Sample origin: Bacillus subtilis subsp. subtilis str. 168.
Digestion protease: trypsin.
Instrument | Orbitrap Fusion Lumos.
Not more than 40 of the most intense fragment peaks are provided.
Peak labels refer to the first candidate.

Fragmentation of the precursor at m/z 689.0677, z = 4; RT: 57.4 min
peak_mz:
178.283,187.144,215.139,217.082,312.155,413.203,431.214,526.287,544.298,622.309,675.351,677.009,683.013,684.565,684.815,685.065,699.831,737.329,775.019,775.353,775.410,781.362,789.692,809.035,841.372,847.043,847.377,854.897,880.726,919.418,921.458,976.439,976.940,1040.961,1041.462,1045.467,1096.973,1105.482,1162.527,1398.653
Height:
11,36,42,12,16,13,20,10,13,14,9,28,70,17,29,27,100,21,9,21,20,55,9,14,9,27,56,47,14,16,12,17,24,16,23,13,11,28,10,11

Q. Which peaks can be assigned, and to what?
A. 622.309 is y(4), 737.329 is y(5) +D, 921.458 is y(7) +AI, 1398.653 is y(11), 699.831 is y(11) 2+, 781.362 is y(12) 2+ +Y, 854.897 is y(13) 2+ +F, 919.418 is y(14) 2+ +E, 976.439 is y(15) 2+ +N, 1040.961 is y(16) 2+ +E, 1105.482 is y(17) 2+ +E, 775.019 is y(18) 3+ +I, 847.043 is y(20) 3+ +DT, 880.726 is y(21) 3+ +T, 215.139 is b(2) +IT, 431.214 is b(4) +DT, 544.298 is b(5) +I, 1045.467 is b(9), 1096.973 is y(17)-NH3 2+, 312.155 is b(3)-H2O, 413.203 is b(4)-H2O, 526.287 is b(5)-H2O, 187.144 is a(2), 684.565 is precursor-H2O 4+, 684.815 is precursor-NH3 4+, 217.082 is TD internal, 685.065 is precursor-NH3 4+ isotope, 775.353 is y(18) 3+ isotope, 847.377 is y(20) 3+ isotope, 976.940 is y(15) 2+ isotope, 1041.462 is y(16) 2+ isotope

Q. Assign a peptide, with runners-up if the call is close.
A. ITDTIEENEFYPNHEAIDFYHR, secure, 99%

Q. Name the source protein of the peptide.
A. Aryl-phospho-beta-D-glucosidase BglA (bglA, P42973), residues 47 to 68.

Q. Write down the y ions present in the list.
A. y4, y5, y7, y11, y12, y13, y14, y15, y16, y17, y18, y20 and y21.

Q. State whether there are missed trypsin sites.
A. No, none.